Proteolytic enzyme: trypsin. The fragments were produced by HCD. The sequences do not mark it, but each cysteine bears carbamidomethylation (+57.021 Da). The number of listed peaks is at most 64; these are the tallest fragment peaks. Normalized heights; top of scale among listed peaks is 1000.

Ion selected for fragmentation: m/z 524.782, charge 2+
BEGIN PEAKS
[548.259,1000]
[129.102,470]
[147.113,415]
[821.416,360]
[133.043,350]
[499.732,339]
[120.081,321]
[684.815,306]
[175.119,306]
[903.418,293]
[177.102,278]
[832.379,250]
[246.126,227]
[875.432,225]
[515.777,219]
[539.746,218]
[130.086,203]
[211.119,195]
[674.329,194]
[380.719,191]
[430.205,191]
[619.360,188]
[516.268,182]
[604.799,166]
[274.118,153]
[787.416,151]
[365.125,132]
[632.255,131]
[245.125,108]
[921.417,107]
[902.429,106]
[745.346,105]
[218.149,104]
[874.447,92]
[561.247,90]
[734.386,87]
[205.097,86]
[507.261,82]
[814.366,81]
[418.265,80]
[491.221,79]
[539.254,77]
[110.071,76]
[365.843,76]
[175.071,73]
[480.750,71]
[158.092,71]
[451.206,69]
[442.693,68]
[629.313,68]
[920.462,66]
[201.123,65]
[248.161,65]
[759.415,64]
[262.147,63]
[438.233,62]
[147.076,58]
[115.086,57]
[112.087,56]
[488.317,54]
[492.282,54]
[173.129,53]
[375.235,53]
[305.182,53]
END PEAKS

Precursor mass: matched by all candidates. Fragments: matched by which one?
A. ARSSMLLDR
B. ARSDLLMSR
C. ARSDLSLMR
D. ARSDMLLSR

Result: D, ARSDMLLSR. Count the b and y ions that match: 5 for A, 8 for B, 6 for C and 12 for D.

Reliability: 0.99
Peak labels:
ion	m/z
immonium R-NH3	112.09
y1-NH3	158.09
y1	175.12
b2-NH3	211.12
y2-NH3	245.13
y2	262.15
y3	375.24
b4	430.21
y8-NH3++	480.75
y4	488.32
p-H2O++	515.78
p-NH3++	516.27
b5	561.25
y5	619.36
b6	674.33
y6	734.39
a7	759.42
b7	787.42
y7	821.42
b8	874.45